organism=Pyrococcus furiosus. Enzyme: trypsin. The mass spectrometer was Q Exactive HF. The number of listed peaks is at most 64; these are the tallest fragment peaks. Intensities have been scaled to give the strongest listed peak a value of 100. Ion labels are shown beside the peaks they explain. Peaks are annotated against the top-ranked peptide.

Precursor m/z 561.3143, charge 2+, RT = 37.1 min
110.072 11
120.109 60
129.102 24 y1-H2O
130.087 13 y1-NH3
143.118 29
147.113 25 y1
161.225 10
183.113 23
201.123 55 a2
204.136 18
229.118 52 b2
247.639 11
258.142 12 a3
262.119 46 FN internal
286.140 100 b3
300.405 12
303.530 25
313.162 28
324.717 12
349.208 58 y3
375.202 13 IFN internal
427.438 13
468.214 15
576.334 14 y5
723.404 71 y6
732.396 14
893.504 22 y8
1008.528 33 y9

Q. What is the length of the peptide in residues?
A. Residue count: 10.

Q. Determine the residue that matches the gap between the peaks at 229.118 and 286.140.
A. Difference 57.022, in line with glycine (G) (residue mass 57.021).

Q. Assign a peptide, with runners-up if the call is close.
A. IDGIFNITTK, 99%

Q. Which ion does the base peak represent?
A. Ion: b3. m/z: 286.140. Corresponds to the first 3 residues (IDG), charge 1+.

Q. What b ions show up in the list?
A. b2 and b3.

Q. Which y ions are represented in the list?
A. y1, y3, y5, y6, y8 and y9.